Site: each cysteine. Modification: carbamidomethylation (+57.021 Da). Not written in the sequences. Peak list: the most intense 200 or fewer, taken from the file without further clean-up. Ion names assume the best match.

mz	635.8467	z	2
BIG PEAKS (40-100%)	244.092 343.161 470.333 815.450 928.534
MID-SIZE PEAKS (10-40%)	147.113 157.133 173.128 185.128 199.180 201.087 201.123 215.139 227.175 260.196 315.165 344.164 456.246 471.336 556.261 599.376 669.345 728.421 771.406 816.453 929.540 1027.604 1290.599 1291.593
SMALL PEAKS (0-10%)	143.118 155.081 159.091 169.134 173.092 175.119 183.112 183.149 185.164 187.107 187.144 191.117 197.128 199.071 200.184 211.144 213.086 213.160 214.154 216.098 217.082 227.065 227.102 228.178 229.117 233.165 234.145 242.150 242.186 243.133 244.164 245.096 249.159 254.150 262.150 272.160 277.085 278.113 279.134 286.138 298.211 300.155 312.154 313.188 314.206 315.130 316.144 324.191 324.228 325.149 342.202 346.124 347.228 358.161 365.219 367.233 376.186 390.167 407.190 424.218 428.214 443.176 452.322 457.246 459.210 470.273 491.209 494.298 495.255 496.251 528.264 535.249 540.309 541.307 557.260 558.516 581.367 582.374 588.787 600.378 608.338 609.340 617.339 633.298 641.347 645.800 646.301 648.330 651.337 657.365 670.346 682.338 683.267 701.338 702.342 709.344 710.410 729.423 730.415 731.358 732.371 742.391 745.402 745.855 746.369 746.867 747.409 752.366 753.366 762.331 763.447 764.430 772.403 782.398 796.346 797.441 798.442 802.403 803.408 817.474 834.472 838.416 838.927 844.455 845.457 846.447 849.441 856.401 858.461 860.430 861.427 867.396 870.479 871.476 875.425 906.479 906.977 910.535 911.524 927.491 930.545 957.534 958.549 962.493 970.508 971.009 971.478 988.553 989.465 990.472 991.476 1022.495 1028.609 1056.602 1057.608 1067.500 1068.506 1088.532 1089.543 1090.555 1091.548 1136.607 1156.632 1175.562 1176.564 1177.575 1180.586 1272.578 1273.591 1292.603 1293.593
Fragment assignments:
147.113 → y1
173.128 → internal LS-CO
183.112 → internal LS-H2O
183.149 → internal PI-CO
185.164 → internal VL-CO
199.071 → internal SE-H2O
199.180 → internal IL-CO
200.184 → internal IL-CO isotope
201.123 → internal LS
211.144 → internal PI
213.160 → internal VL
216.098 → a2
217.082 → internal SE
227.102 → internal EP
227.175 → internal IL
228.178 → internal IL isotope
229.117 → internal EV
242.186 → y2-H2O
244.092 → b2
245.096 → b2 isotope
260.196 → y2
315.165 → a3
324.191 → internal EVL-H2O
324.228 → internal PIL
325.149 → b3-H2O
342.202 → internal EVL
343.161 → b3
344.164 → b3 isotope
346.124 → internal SEE
443.176 → internal SEEP
452.322 → y4-H2O
456.246 → b4
457.246 → b4 isotope
459.210 → internal LSEE
470.333 → y4
471.336 → y4 isotope
581.367 → y5-H2O
582.374 → y5-H2O isotope
599.376 → y5
600.378 → y5 isotope
710.410 → y6-H2O
728.421 → y6
729.423 → y6 isotope
797.441 → y7-H2O
798.442 → y7-H2O isotope
815.450 → y7
816.453 → y7 isotope
928.534 → y8
929.540 → y8 isotope
930.545 → y8 2nd isotope
1027.604 → y9
1028.609 → y9 isotope
Peptide: (+43.01)-AEVLSEEPILK
Reliability: high, 99%
Molecular formula: C56H95N13O20 | Mass error: -2.2 ppm | Intensity explained: 58% | Backbone bonds with an ion: 8 of 10 | Stretches of unproven order: A1-E2, P8-I9

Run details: The material is from Homo sapiens. Sample conditions: strain: NB4; material: cells; medium: RPMI-1640; method: label-free nanoLC-MS/MS, Q Exactive, Top10 HCD. Enzyme: trypsin. Which fragmentation method? HCD.